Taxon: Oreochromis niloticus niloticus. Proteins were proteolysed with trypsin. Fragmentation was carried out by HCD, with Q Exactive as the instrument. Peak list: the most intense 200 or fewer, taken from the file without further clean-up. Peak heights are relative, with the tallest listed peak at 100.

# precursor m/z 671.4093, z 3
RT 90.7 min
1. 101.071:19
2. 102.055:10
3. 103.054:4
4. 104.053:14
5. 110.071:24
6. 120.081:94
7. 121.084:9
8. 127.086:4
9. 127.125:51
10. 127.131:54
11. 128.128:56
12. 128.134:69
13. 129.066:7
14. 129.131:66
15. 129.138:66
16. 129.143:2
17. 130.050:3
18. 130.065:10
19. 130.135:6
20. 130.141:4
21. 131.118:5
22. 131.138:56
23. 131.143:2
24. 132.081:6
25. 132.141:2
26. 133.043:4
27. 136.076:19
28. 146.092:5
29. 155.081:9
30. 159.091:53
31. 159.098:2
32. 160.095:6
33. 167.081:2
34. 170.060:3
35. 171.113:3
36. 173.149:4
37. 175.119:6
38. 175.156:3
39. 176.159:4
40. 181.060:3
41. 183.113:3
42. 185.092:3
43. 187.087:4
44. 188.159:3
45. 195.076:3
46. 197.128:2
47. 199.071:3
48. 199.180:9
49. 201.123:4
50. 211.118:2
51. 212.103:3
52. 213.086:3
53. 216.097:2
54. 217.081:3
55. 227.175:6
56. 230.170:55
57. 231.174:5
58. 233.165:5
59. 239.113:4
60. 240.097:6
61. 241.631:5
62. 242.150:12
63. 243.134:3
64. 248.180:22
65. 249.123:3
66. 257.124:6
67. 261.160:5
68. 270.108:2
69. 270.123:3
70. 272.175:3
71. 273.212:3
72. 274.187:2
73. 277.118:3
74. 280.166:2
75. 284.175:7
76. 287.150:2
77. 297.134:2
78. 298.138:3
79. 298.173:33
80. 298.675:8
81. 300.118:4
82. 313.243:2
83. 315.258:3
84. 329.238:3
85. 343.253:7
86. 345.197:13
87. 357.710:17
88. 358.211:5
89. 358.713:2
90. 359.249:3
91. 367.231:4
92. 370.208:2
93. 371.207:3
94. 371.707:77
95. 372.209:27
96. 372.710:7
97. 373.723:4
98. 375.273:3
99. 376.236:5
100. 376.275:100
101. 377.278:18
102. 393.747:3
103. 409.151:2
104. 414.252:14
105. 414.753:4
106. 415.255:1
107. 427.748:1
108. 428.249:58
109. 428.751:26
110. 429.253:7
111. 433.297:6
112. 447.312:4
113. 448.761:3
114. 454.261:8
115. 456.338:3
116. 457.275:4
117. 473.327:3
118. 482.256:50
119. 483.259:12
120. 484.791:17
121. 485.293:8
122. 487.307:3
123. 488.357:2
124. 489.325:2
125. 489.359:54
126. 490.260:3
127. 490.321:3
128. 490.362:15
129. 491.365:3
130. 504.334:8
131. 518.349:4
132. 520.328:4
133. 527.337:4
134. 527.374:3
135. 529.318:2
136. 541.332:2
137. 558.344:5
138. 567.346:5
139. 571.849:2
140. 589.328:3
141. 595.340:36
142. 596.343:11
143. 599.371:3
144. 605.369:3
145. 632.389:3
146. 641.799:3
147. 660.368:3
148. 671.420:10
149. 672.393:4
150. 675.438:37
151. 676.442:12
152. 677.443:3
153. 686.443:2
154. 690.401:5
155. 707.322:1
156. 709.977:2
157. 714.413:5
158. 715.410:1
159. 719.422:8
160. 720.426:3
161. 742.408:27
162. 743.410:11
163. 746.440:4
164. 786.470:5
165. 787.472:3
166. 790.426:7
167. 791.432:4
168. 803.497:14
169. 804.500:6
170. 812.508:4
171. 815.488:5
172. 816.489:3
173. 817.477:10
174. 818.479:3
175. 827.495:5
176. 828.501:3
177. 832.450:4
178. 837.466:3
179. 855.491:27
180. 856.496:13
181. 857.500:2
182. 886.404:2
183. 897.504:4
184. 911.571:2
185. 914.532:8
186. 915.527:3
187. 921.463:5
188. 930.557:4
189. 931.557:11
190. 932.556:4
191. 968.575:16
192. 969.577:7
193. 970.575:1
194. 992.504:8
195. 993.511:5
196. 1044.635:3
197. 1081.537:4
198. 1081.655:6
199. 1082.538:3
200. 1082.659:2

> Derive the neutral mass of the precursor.
2011.206 Da, which is the difference m/z − 1.00728 multiplied by 3.

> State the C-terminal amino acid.
Lysine (K)

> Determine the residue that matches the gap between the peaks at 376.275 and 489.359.
Subtraction gives 113.084, which matches the residue mass of leucine or isoleucine (L/I) (113.084).

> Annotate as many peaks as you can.
- y1, 376.275
- y2, 489.359
- y3, 675.438
- y4, 803.497
- y5, 931.557
- y6, 1044.635
- b1, 345.197
- b2, 482.256
- b2++, 241.631
- b3, 595.340
- b3++, 298.173
- b4, 742.408
- b4++, 371.707
- b5, 855.491
- b5++, 428.249
- b6, 968.575
- b6++, 484.791
- b7, 1081.655
- b7++, 541.332
- b8++, 605.369
- y1-NH3, 359.249
- y4-NH3, 786.470
- y5-NH3, 914.532
- a2, 454.261
- a3, 567.346
- a4, 714.413
- a5, 827.495
- internal LL-CO, 199.180
- internal LL, 227.175
- internal IF-CO, 233.165
- internal LQ, 242.150
- internal QQ, 257.124
- internal IF, 261.160
- internal LQQ, 370.208
- Imm-Q, 101.071
- Imm-H, 110.071
- Imm-F, 120.081
- Imm-W, 159.091
- intact tag, 230.170
- tag reporter, 127.125
- tag reporter, 127.131
- tag reporter, 128.128
- tag reporter, 128.134
- tag reporter, 129.131
- tag reporter, 129.138
- tag reporter, 129.143
- tag reporter, 130.135
- tag reporter, 130.141
- tag reporter, 131.138
- tag reporter, 131.143
- Imm-F iso1, 121.084
- tag reporter iso1, 132.141
- Imm-W iso1, 160.095
- intact tag iso1, 231.174
- b3++ iso1, 298.675
- b4++ iso1, 372.209
- b4++ iso2, 372.710
- y1 iso1, 377.278
- b5++ iso1, 428.751
- b5++ iso2, 429.253
- b2 iso1, 483.259
- b6++ iso1, 485.293
- y2 iso1, 490.362
- y2 iso2, 491.365
- b3 iso1, 596.343
- y3 iso1, 676.442
- y3 iso2, 677.443
- a4 iso1, 715.410
- b4 iso1, 743.410
- y4-NH3 iso1, 787.472
- y4 iso1, 804.500
- a5 iso1, 828.501
- b5 iso1, 856.496
- b5 iso2, 857.500
- y5-NH3 iso1, 915.527
- y5 iso1, 932.556
- b6 iso1, 969.577
- b6 iso2, 970.575
- b7 iso1, 1082.659

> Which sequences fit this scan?
(tmt)-DHIFLLLQQWLK(tmt) [0.99]
Probable co-eluting peptide: (tmt)-LFNDAMAWISQQK(tmt), 3+, precursor 670.70. Ions: b2 490.321, y2 504.334, y3 632.389, y4 719.422, b5 790.426, b6 921.463, b7 992.504